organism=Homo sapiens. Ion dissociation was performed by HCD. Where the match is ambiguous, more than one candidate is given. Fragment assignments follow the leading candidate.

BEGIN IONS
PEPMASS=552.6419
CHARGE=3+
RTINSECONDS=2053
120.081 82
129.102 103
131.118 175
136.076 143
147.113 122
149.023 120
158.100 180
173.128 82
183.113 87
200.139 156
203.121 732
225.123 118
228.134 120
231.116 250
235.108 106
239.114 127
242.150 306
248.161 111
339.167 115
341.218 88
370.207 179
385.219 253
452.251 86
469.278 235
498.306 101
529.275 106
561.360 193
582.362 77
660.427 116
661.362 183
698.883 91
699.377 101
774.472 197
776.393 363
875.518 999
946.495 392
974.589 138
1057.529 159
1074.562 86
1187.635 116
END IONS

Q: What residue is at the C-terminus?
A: Lysine (K)

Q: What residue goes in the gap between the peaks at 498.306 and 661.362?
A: The interval measures 163.056 and matches tyrosine (Y), residue mass 163.063.

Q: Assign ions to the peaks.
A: 147.113 (y1), 248.161 (y2), 385.219 (y3), 498.306 (y4), 661.362 (y5), 776.393 (y6), 946.495 (y8), 1074.562 (y9), 1187.635 (y10), 242.150 (b2), 370.207 (b3), 469.278 (b4), 582.362 (b5), 129.102 (y1-H2O), 1057.529 (y9-NH3), 529.275 (y9-NH3++), 698.883 (y12-H2O++), 699.377 (y12-NH3++), 225.123 (b2-NH3), 452.251 (b4-NH3), 200.139 (QV-CO internal), 228.134 (QV internal), 239.114 (HT internal), 341.218 (QVL internal), 136.076 (Imm-Y)

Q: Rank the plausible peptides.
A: IQQVLQGLDYLHTK
Reliability: almost certain, 99%
Alternative assignments: none in contention

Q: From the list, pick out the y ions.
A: y1, y2, y3, y4, y5, y6, y8, y9 and y10.